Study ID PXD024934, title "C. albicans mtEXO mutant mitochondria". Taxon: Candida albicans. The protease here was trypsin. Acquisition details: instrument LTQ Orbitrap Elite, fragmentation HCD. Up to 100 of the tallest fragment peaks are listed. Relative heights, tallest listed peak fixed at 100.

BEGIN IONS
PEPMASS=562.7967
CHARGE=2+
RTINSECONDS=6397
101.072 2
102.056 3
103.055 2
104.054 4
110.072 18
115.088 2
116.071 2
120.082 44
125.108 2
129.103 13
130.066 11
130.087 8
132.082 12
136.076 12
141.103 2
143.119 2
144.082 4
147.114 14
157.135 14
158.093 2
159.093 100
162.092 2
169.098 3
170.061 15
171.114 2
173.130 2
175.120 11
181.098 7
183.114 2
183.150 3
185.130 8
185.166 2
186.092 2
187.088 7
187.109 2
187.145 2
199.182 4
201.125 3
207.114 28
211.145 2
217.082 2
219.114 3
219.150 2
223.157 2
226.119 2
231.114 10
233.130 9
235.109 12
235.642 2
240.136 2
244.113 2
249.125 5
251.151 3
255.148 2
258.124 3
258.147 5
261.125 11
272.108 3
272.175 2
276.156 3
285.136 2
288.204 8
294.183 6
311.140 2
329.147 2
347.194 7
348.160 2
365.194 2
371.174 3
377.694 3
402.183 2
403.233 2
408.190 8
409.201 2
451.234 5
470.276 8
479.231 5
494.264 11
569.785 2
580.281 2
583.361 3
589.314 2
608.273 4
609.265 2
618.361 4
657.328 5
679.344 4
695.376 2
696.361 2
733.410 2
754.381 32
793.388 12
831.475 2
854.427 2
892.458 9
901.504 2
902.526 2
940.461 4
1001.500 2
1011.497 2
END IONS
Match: LAWPYFAEK
How sure: 99%
Modifications: none
Theoretical neutral mass: 1123.5702 Da
Error: +7.7 ppm
Share of listed intensity explained: 50%
Bonds covered: 8 of 8
Order taken from the database: none
Ion assignments:
* 147.114 = y1 +K
* 276.156 = y2 +E
* 347.194 = y3 +A
* 494.264 = y4 +F
* 657.328 = y5 +Y
* 754.381 = y6 +P
* 377.694 = y6++
* 940.461 = y7 +W
* 1011.497 = y8 +A
* 185.130 = b2 +LA
* 129.103 = y1-H2O
* 130.087 = y1-NH3
* 258.147 = y2-H2O
* 157.135 = a2
* 219.114 = internal-FA
* 233.130 = internal-PY-CO
* 258.124 = internal-AW
* 261.125 = internal-PY
* 311.140 = internal-YF
* 348.160 = internal-FAE
* 479.231 = internal-PYFA
* 608.273 = internal-PYFAE
* 102.056 = Imm-E
* 120.082 = Imm-F
* 136.076 = Imm-Y
* 159.093 = Imm-W